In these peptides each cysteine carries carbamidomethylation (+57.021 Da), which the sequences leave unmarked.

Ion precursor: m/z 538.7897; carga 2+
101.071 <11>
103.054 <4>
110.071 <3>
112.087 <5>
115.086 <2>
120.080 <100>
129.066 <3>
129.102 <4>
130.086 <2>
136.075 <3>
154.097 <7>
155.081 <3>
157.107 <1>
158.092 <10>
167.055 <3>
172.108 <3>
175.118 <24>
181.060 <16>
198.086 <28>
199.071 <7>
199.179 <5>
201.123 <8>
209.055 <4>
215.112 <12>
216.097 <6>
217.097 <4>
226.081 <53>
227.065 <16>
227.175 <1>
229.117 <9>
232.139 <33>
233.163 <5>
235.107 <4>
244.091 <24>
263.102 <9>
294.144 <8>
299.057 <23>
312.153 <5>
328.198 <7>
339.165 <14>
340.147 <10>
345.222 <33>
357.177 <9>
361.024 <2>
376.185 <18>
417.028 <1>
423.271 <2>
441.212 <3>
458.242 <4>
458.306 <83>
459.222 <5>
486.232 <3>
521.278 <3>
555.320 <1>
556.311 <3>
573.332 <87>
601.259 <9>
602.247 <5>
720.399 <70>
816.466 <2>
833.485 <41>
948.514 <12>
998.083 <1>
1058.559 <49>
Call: QDLFDLLGR
Estimated confidence: 99%
PTMs: none
Calculated monoisotopic mass: 1075.5662 Da
Intensity explained: 78%
Bonds covered: 8 of 8
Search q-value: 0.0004
From protein: Phenylalanine--tRNA ligase beta subunit (DASC09_018650, A0AAV5QHX1)
Position in protein: 9-17
Assigned peaks: 175.118 (y1) | 232.139 (y2) | 345.222 (y3) | 458.306 (y4) | 573.332 (y5) | 720.399 (y6) | 833.485 (y7) | 948.514 (y8) | 244.091 (b2) | 357.177 (b3) | 157.107 (y1-H2O) | 158.092 (y1-NH3) | 215.112 (y2-NH3) | 328.198 (y3-NH3) | 555.320 (y5-H2O) | 556.311 (y5-NH3) | 816.466 (y7-NH3) | 226.081 (b2-H2O) | 227.065 (b2-NH3) | 339.165 (b3-H2O) | 340.147 (b3-NH3) | 486.232 (b4-H2O) | 601.259 (b5-H2O) | 602.247 (b5-NH3) | 101.071 (a1) | 216.097 (a2) | 199.179 (LL-CO internal) | 201.123 (DL-CO internal) | 227.175 (LL internal) | 229.117 (DL internal) | 235.107 (FD-CO internal) | 263.102 (FD internal) | 376.185 (DLF internal) | 112.087 (Imm-R-NH3) | 120.080 (Imm-F)

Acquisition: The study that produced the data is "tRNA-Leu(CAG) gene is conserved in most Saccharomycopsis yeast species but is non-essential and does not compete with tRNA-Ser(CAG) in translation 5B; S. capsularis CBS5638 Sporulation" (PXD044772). Sample organism: Saccharomycopsis capsularis. Experimental condition: strain: CBS5638; material: cells; treatment: sporulation; time: 24 days; medium: YM agar. Protein cleavage by trypsin. The instrument in this experiment was Q Exactive. These are deconvoluted peaks, so an ion of higher charge, the precursor included, can appear at its 1+ m/z.